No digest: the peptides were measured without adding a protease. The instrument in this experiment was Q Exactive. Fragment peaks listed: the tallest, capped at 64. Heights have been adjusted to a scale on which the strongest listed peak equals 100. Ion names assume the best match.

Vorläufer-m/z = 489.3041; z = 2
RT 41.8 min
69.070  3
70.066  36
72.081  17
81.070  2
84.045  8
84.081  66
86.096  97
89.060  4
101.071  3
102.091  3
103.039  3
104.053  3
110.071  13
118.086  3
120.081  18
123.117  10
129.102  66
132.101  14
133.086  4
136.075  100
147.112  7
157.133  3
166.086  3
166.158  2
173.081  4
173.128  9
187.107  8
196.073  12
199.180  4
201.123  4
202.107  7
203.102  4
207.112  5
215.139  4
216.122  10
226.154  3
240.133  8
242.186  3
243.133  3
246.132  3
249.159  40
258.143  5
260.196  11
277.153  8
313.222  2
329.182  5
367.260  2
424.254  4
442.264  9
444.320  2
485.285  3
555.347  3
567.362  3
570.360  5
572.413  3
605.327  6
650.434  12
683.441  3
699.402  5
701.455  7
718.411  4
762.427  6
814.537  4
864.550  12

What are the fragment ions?
132.10 [y1], 260.20 [y2], 444.32 [y4], 572.41 [y5], 701.46 [y6], 814.54 [y7], 277.15 [b2], 605.33 [b5], 718.41 [b6], 242.19 [y2-H2O], 683.44 [y6-H2O], 249.16 [a2], 215.14 [int LE-CO], 240.13 [int EK-H2O], 243.13 [int LE], 258.14 [int EK], 313.22 [int KAI], 329.18 [int EKA], 442.26 [int LEKA], 84.05 [immonium E-H2O], 84.08 [immonium K-NH3], 86.10 [immonium L/I], 136.08 [immonium Y]

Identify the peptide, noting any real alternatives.
YLEKAIKI
Match probability: 0.99

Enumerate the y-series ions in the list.
y1, y2, y4, y5, y6 and y7.

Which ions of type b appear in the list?
b2, b5 and b6.

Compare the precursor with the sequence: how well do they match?
The deviation from the calculated m/z of 489.3051 is -2.1 ppm.